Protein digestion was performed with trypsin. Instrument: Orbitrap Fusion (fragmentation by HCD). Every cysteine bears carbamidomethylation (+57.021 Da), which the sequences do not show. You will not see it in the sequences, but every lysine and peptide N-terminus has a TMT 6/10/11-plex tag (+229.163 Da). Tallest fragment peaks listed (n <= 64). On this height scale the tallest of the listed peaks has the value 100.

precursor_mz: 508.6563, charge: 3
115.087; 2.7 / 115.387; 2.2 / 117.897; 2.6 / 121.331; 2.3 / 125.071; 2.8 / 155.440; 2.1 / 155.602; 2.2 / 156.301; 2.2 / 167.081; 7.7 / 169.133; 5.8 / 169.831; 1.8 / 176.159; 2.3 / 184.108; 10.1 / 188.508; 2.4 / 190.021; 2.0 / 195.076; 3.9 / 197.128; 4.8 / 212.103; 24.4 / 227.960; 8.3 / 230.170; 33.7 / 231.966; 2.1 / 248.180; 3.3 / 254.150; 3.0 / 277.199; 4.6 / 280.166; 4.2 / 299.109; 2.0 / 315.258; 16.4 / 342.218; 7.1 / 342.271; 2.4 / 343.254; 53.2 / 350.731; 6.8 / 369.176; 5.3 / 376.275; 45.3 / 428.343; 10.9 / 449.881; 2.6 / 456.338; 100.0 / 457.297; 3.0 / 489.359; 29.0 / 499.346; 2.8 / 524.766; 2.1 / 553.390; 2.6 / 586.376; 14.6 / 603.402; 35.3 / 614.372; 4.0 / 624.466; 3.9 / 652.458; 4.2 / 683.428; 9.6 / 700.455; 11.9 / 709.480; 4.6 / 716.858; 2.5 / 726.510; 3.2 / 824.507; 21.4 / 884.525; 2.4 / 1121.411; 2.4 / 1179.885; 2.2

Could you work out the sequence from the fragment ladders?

The precursor m/z of 508.6563 at charge 3+ translates to a neutral mass of 1522.947 Da.

y ladder, starting at 19.018 for water plus a proton, read from the C-terminus:
y1 376.275: +357.257 = K(+229.16)
y2 489.359: +113.084 = L/I
y3 603.402: +114.043 = N
y4 700.455: +97.053 = P
From the final y ion to the whole peptide (MH+): 823.50 = a gap that this step does not resolve

b ions read from the N-terminal end; the starting point is a proton (1.007):
b1 343.254: +342.247 = L/I with the terminal +229.16
b2 456.338: +113.084 = L/I
b3 553.390: +97.052 = P
b4 652.458: +99.068 = V
b5 709.480: +57.022 = G
b6 824.507: +115.027 = D

The assignment is LIPVGDPNLK, and calculation gives its mass as 1522.949 Da. The masses do not tell L from I, so that choice is not read from the ladders.

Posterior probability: 0.99
Ions assigned: 456.338 -> b2 | 343.254 -> b1 | 376.275 -> y1 | 603.402 -> y3 | 230.170 -> tag ion | 489.359 -> y2 | 212.103 -> PN internal | 824.507 -> b6 | 315.258 -> a1 | 586.376 -> y3-NH3 | 700.455 -> y4 | 428.343 -> a2 | 184.108 -> PN-CO internal | 683.428 -> y4-NH3 | 342.218 -> y4-NH3 2+ | 350.731 -> y4 2+ | 169.133 -> PV-CO internal | 369.176 -> PVGD internal | 197.128 -> PV internal | 709.480 -> b5 | 652.458 -> b4 | 624.466 -> a4 | 254.150 -> PVG internal | 553.390 -> b3